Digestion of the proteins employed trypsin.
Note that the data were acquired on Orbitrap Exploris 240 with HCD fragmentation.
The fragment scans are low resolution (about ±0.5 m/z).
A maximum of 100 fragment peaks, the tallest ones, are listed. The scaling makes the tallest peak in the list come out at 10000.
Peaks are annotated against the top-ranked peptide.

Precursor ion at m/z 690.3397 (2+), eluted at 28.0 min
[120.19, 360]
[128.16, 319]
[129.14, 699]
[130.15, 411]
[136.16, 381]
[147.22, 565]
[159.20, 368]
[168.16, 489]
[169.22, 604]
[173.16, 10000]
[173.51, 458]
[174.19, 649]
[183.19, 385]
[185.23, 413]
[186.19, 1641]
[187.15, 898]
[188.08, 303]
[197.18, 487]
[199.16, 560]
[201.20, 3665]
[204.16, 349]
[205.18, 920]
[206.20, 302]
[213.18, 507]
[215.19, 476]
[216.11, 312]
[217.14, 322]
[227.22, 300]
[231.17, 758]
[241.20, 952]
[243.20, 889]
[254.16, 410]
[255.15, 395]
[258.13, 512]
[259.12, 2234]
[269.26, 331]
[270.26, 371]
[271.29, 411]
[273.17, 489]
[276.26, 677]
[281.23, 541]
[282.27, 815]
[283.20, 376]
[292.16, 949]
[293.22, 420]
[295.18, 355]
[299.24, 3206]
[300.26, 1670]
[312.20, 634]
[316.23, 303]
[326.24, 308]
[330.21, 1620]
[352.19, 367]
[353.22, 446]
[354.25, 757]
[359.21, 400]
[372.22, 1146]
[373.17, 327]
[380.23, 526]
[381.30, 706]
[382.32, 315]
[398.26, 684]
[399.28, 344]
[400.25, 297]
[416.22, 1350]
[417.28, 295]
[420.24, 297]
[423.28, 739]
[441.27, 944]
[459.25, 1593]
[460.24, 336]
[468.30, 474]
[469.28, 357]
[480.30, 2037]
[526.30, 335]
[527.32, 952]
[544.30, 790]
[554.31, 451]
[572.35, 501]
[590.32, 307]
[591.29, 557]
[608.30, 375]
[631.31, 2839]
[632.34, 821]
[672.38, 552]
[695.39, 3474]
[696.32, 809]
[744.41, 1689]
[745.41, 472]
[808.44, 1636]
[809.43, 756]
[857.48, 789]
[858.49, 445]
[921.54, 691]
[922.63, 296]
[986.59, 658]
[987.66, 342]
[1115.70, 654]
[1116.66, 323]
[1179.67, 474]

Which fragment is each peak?
y1 147.22, y2 276.26, y3 423.28, y4 480.30, y5 608.30, y6 695.39, y7 808.44, y8 921.54, y10 1179.67, b2 201.20, b3 330.21, b4 459.25, b5 572.35, y1-H2O 129.14, y2-NH3 259.12, y5-NH3 591.29, b2-H2O 183.19, b3-H2O 312.20, b4-H2O 441.27, b5-H2O 554.31, a2 173.16, a5 544.30, b4 isotope 460.24, y6 isotope 696.32, y7 isotope 809.43, y8 isotope 922.63

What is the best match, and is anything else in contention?
SIEELISQGM[Oxidation]EK [99%]

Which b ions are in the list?
b2, b3, b4 and b5.

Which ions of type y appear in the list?
y1, y2, y3, y4, y5, y6, y7, y8 and y10.